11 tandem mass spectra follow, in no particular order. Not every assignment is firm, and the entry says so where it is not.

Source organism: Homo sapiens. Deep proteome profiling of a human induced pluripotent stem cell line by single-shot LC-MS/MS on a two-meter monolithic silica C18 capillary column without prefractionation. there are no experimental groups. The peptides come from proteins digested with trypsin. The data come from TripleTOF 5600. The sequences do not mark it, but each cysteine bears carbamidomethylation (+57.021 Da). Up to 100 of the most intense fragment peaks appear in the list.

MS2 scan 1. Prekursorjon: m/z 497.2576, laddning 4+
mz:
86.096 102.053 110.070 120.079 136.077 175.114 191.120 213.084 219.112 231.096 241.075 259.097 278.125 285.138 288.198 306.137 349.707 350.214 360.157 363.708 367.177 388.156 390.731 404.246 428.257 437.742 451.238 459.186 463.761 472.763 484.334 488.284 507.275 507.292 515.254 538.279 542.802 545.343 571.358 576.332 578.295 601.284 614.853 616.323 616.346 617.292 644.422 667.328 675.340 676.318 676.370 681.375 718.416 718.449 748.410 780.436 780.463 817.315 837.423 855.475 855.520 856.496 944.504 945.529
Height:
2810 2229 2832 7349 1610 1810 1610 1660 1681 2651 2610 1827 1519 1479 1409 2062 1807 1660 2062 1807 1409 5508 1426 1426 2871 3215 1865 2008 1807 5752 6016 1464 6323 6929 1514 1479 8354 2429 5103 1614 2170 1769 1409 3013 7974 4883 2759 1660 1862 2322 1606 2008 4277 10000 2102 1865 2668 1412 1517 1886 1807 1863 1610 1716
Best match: unidentified

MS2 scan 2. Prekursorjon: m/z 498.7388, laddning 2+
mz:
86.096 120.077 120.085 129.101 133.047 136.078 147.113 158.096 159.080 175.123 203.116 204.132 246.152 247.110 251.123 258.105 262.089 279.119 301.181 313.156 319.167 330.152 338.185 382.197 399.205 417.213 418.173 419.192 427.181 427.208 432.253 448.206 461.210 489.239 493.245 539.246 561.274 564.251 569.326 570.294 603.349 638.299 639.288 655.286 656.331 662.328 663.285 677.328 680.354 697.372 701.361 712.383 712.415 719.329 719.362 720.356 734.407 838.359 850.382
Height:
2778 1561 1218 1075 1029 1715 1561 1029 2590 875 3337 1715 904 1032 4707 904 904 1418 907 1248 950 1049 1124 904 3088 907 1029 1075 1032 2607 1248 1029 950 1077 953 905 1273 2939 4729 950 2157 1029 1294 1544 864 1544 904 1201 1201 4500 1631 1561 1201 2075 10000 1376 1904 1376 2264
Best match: FERSESGGK
Estimated confidence: tentative, 55%
Competing matches: something else (tentative, 45%)
Annotation:
147.113: y1
204.132: y2
564.251: y6
720.356: y7
850.382: b8
129.101: y1-H2O
120.077: imm(F)

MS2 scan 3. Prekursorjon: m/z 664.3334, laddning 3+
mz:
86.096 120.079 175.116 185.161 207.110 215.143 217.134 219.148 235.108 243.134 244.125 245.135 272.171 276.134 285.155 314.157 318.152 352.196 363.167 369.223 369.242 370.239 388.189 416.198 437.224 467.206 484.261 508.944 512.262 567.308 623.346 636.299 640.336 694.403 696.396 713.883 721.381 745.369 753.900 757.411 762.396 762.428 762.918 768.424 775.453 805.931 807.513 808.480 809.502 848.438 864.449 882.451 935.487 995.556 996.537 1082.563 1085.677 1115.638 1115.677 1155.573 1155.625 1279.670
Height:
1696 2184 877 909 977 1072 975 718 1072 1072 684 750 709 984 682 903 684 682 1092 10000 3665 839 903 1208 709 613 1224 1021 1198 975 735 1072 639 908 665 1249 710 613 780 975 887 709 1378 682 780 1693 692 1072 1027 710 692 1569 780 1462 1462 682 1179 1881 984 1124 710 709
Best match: none found

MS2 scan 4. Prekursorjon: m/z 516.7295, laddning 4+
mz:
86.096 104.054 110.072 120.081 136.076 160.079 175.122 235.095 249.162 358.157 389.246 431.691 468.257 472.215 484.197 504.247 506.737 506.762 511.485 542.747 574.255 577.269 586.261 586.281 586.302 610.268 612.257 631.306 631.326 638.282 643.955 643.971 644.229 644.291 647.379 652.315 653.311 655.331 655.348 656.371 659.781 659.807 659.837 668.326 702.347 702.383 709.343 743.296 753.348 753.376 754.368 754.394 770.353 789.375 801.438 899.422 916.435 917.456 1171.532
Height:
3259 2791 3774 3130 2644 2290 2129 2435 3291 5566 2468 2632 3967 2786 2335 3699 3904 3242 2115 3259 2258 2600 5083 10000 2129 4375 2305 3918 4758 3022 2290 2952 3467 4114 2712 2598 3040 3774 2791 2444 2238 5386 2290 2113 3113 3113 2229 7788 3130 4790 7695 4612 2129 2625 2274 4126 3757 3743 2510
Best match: unknown

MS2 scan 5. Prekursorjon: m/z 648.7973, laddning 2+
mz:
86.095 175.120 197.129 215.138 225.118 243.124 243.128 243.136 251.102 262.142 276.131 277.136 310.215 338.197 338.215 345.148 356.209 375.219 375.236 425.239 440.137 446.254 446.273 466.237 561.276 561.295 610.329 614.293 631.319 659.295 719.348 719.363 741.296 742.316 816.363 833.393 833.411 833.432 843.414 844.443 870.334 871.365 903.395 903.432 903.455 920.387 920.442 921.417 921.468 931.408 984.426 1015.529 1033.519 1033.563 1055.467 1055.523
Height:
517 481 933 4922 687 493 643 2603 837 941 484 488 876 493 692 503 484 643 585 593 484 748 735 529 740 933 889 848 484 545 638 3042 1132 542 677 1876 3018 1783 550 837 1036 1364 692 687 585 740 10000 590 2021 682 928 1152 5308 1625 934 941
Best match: ELALECDYQR
Estimated confidence: leaning, 65%
Competing matches: something else (doubtful, 35%)
Annotation:
175.120: y1
466.237: y3
741.296: y5
870.334: y6
243.136: b2
215.138: a2
86.095: imm(L/I)

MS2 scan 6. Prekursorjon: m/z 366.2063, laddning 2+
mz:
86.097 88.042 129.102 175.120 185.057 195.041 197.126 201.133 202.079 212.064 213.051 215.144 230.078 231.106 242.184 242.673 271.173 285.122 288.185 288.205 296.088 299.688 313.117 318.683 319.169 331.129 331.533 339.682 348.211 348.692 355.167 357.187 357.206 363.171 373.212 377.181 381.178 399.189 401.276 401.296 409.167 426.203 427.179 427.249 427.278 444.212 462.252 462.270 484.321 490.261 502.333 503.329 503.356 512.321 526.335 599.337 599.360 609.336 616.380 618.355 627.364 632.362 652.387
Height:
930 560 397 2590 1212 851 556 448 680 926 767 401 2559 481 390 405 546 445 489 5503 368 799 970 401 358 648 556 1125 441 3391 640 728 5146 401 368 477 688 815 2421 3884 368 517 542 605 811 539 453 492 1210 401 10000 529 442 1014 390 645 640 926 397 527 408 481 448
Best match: no reliable match

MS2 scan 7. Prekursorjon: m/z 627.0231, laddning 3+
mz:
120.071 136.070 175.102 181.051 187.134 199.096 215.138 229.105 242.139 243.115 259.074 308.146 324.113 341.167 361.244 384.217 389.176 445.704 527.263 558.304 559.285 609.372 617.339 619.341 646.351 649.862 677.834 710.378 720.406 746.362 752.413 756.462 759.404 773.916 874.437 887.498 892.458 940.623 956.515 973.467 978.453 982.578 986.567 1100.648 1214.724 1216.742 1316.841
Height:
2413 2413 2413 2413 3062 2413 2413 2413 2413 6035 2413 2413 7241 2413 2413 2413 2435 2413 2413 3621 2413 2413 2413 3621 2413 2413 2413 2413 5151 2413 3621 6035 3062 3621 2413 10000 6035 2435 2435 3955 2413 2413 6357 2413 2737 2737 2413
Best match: unidentified

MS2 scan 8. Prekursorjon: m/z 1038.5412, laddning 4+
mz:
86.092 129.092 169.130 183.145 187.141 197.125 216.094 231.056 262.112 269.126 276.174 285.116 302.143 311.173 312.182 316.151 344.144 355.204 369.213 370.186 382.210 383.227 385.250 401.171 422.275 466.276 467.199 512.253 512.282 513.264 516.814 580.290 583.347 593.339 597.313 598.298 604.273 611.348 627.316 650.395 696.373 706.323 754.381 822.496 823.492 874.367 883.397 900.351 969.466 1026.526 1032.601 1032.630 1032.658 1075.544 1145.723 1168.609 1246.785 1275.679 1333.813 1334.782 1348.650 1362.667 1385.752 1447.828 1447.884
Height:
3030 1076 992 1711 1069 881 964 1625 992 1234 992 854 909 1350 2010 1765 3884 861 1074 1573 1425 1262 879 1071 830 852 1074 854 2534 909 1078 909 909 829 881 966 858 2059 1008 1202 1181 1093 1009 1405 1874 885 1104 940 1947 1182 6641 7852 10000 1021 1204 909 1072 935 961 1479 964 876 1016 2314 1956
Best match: unknown

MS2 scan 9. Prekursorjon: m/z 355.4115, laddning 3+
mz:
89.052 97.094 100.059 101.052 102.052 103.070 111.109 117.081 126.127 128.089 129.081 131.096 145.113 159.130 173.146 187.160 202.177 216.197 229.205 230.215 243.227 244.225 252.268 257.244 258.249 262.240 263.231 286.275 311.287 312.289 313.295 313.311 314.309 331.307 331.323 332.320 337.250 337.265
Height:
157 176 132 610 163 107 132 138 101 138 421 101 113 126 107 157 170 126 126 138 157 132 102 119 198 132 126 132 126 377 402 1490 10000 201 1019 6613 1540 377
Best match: no confident match

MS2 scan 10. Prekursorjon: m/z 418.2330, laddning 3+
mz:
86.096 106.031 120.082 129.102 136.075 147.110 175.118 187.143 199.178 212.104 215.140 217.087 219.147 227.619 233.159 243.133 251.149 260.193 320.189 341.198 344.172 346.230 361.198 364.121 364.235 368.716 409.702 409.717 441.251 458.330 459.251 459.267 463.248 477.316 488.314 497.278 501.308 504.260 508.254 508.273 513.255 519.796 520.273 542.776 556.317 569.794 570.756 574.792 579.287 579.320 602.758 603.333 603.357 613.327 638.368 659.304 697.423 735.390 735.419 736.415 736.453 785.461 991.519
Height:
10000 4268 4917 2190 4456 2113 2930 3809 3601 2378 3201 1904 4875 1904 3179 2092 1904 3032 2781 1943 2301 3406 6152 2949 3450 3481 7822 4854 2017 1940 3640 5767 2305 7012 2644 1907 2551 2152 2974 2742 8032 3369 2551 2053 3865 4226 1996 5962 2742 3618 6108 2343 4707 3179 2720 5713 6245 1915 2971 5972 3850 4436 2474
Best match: KKYTEDLDIK
Estimated confidence: tentative, 50%
Competing matches: something else (tentative, 50%)
Annotation:
147.110: y1
260.193: y2
488.314: y4
603.333: y5
129.102: b2^2
86.096: imm(L/I)
136.075: imm(Y)

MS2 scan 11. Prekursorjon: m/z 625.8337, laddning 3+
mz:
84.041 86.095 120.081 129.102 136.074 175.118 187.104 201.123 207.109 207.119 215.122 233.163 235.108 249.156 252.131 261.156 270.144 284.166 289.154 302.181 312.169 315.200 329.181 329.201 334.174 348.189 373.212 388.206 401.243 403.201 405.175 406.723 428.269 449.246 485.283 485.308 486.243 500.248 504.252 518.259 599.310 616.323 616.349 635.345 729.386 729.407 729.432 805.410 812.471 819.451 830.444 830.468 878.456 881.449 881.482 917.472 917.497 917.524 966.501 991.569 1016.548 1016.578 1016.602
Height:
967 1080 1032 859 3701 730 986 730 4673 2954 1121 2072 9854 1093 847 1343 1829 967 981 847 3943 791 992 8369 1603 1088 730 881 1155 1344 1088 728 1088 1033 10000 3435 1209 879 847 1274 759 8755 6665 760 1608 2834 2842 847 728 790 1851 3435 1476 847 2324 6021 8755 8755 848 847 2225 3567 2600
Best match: not identified